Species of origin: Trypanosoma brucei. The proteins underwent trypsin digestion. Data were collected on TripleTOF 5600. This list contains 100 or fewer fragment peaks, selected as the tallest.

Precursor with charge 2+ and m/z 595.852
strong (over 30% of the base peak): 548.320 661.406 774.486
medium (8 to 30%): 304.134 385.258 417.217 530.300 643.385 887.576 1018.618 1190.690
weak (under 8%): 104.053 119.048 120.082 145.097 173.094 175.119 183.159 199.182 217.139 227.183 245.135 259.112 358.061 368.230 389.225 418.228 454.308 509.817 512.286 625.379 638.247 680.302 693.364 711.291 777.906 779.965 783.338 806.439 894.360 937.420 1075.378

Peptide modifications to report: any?
Nope.

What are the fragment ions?
175.12 [y1] | 385.26 [y3] | 548.32 [y4] | 661.41 [y5] | 774.49 [y6] | 887.58 [y7] | 1018.62 [y8] | 509.82 [y8^2] | 173.09 [b2] | 304.13 [b3] | 417.22 [b4] | 530.30 [b5] | 643.39 [b6] | 806.44 [b7] | 368.23 [y3-NH3] | 512.29 [b5-H2O] | 625.38 [b6-H2O] | 145.10 [a2] | 389.23 [a4] | 1190.69 [p] | 217.14 [internal MI-CO] | 245.14 [internal MI] | 104.05 [imm M]

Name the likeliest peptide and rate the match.
TAMIILYPLR (confident, 99%)